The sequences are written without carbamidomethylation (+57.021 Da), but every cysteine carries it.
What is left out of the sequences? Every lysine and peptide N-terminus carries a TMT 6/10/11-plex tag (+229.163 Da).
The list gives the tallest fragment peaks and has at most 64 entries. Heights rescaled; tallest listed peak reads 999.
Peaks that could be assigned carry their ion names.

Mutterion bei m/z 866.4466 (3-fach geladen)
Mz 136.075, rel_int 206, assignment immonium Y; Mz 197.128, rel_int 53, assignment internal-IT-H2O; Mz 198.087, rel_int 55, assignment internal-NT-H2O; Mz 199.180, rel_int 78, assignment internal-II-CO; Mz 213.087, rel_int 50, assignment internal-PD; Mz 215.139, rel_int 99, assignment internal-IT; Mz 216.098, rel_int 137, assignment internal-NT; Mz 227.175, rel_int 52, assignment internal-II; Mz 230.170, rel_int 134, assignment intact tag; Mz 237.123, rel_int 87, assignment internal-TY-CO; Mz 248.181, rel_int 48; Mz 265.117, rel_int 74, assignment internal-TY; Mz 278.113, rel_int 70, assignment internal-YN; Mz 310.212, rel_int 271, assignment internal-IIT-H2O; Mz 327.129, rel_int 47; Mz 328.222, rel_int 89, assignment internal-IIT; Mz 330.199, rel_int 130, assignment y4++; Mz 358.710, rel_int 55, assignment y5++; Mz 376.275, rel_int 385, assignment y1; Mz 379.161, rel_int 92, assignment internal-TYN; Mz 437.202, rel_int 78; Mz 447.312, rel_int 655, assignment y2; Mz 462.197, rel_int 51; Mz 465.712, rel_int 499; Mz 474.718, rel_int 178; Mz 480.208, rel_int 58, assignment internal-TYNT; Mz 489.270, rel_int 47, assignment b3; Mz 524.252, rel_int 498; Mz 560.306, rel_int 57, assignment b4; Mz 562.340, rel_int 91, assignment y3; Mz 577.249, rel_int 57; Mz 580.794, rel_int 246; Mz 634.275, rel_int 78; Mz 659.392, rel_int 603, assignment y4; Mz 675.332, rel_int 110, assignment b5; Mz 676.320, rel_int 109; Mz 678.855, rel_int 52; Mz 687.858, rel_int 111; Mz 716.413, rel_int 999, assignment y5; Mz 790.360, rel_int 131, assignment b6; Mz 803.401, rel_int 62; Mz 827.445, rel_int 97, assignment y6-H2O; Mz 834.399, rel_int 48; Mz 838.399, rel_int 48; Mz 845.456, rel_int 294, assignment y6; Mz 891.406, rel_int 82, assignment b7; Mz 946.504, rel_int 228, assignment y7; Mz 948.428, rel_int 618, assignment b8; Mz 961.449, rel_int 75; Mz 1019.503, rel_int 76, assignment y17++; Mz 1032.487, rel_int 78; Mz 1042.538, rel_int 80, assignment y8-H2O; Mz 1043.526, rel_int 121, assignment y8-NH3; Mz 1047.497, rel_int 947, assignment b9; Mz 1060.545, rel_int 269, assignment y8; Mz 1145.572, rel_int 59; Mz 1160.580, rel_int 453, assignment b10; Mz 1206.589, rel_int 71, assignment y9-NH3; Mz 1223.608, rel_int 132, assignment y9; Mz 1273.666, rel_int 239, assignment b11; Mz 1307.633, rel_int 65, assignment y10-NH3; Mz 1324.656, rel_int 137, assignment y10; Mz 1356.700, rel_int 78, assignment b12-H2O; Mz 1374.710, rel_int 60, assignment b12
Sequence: AMGADDTGVIITYNTEGPDAK
Certainty: almost certain
Modified residues: only the fixed ones | Formula: C106[13C]8H183N25[15N]2O39S | Precursor mass error: +3.2 ppm | Bond coverage: 18 of 20 | Neutral mass: 2596.318 Da
Likely co-fragmented peptide: VCYGEEGNESVIADAVVNCAGR/3 at m/z 866.74, with 577.25 [y5], 676.32 [y6], 838.40 [b5], 961.45 [y9], 1032.49 [y10], 1145.57 [y11]

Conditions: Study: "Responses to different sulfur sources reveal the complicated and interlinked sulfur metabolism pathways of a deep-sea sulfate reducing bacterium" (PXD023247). The sample under study is from Oceanidesulfovibrio marinus. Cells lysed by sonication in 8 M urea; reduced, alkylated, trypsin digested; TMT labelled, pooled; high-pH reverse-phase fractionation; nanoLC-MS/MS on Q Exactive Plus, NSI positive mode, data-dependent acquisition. Sample conditions: run type: fraction series; strain: CS1; material: cells. The proteins had been digested by trypsin. Data were collected with HCD fragmentation on Q Exactive Plus.